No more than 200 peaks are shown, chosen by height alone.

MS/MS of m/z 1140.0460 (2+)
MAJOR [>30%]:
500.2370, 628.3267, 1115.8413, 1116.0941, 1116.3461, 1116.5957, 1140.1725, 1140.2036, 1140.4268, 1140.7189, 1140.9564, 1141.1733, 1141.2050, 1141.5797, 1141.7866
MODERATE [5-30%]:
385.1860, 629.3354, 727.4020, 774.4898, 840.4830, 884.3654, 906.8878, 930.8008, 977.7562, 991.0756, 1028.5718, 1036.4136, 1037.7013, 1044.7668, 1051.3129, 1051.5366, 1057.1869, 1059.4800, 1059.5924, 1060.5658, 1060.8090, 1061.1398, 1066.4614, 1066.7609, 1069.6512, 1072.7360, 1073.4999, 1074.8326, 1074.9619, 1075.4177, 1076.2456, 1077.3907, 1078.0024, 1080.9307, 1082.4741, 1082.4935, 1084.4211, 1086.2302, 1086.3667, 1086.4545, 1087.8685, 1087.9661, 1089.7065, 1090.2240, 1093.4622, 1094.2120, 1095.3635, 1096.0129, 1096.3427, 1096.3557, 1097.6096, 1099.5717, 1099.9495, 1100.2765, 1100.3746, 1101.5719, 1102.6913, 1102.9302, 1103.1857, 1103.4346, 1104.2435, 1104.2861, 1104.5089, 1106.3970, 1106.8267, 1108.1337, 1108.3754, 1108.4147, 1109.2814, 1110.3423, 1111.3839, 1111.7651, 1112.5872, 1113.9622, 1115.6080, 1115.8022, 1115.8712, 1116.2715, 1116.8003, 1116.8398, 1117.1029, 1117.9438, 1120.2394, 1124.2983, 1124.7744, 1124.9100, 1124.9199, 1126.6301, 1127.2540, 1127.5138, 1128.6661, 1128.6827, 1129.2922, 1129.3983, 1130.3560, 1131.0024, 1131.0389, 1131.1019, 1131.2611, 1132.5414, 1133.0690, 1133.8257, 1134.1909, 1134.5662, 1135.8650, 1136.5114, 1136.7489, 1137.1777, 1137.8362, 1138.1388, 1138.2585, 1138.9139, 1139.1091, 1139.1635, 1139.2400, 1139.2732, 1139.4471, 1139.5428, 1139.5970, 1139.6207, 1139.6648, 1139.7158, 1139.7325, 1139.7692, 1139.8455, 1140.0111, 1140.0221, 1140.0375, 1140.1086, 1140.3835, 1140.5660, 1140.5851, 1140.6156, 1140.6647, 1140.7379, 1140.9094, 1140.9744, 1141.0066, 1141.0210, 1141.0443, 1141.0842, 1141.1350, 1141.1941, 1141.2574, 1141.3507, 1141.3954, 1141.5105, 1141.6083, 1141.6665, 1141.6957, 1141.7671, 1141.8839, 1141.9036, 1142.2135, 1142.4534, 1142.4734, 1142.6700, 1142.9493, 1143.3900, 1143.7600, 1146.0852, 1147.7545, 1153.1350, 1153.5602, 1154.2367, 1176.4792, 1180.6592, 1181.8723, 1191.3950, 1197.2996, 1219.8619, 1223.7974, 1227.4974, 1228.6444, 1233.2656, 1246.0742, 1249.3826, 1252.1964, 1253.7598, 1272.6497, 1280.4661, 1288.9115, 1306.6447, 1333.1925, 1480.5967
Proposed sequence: DEFDTYITFSGYLVKPASEP
Probability correct: 0.90
Not ruled out: none close
Modified residues: none | Molecular formula: C106H151N21O35 | Theoretical neutral mass: 2278.0681 Da | Explained intensity: 8% | Backbone bonds with an ion: 7 of 19 | Protein: Complement C1q tumor necrosis factor-related protein 1 (C1qtnf1, Q9QXP7) | Neutral mass: 2278.077 Da
Matched peaks: 628.33 y6, 500.24 y5, 1060.57 y10, 1140.04 prec++, 727.40 y7, 884.37 b7, 1073.50 b19-H2O++, 840.48 y8, 629.34 y6 iso1, 1131.04 prec-H2O++, 1082.49 b19++

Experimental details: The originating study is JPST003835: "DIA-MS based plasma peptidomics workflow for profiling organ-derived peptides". Derived from Mus musculus. Conditions of this sample: material: liver; extract: endogenous peptide extract. Undigested sample; no protease applied. What were the spectra measured on? timsTOF HT.